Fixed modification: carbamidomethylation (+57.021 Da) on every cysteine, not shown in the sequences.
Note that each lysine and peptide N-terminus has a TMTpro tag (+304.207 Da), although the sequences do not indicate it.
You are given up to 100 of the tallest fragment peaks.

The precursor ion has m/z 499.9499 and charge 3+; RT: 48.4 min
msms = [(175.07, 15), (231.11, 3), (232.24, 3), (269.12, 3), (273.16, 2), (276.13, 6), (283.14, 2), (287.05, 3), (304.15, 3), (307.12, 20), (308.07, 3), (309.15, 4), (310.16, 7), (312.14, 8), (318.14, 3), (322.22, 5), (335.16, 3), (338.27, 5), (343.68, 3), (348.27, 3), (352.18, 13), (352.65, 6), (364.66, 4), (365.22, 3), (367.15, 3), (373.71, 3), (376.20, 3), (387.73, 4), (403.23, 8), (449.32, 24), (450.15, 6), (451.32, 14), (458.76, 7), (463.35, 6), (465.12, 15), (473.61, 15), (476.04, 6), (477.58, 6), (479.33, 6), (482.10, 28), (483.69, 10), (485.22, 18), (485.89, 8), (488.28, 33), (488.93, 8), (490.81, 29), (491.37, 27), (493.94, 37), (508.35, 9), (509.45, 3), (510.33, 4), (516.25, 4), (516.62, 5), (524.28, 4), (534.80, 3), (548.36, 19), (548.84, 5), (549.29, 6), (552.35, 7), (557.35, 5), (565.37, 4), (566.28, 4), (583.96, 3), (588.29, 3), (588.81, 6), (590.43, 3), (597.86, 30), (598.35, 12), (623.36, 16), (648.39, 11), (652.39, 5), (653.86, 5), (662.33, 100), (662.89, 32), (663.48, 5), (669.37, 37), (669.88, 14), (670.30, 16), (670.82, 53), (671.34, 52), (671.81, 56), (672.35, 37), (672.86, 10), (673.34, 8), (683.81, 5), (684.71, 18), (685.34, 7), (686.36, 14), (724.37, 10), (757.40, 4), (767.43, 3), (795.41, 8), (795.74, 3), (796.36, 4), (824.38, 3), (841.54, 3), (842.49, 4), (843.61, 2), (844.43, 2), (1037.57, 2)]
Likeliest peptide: RLEATGYVER
Confidence in the match: 99%
PTMs: only the fixed ones
Theoretical neutral mass: 1496.8272 Da
Protein's organism: Streptomyces formicae
Precursor neutral mass: 1496.828 Da
Order not shown by the fragments: L2-E3
Identified fragments:
662.33 b(9)++
493.94 prec-H2O+++
597.86 b(8)++
548.36 b(7)++ or y(4)-H2O
623.36 y(5)
175.07 y(1)
686.36 b(3)-NH3
352.18 b(3)++
724.37 y(6)
312.14 y(5)++
403.23 y(3)
795.41 y(7)
566.28 y(4)
304.15 y(2)
1037.57 y(9)

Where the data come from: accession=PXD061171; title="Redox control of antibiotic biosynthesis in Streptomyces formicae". In terms of species, the sample is from Streptomyces formicae. Sample details: material: whole-cell biomass; medium: SFM agar; time: 5 days growth. Digest: trypsin. Mass spectrometer: Orbitrap Eclipse. Fragmentation method: CID. Low-resolution MS/MS; allow 0.5 m/z on fragment masses.